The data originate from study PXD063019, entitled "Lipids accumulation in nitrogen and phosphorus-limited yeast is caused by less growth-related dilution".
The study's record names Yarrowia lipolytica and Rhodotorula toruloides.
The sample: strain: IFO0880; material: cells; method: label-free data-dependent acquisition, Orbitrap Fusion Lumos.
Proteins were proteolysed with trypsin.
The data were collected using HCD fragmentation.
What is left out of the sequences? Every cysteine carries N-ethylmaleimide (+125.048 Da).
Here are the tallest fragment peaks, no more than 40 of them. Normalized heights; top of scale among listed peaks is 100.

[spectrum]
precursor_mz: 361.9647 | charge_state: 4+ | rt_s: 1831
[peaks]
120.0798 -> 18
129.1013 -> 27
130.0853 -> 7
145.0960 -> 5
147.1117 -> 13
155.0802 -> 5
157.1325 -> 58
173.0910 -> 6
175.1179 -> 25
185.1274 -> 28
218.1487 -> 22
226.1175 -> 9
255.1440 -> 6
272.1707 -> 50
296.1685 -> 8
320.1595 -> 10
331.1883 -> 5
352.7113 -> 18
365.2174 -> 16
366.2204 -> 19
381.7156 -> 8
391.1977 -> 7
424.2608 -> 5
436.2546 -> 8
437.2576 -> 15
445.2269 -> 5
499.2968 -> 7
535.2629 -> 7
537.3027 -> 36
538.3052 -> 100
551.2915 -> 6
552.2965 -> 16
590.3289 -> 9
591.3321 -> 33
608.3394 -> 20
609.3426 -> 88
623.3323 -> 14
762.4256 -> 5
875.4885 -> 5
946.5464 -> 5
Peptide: VKPHTQALANLPR
Probability correct: 90%
Alternative assignments: none close
Formula: C64H109N21O17; Error: -0.9 ppm; Backbone bonds with an ion: 5 of 12; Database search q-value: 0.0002; Observed mass: 1443.830 Da
Peak labels: y1 (175.1179) | y2 (272.1707) | y4 (499.2968) | y11^2+ (609.3426) | b7 (762.4256) | b7^2+ (381.7156) | b9 (946.5464) | y2-NH3 (255.1440) | y10-NH3^2+ (552.2965) | int. PHTQA (535.2629)
Further peaks fit a co-eluting peptide: LATAFAK/2 at m/z 361.22, with y1 (147.1117) | b2 (185.1274) | y2 (218.1487) | y3 (365.2174) | y4 (436.2546) | y5 (537.3027) | y6 (608.3394)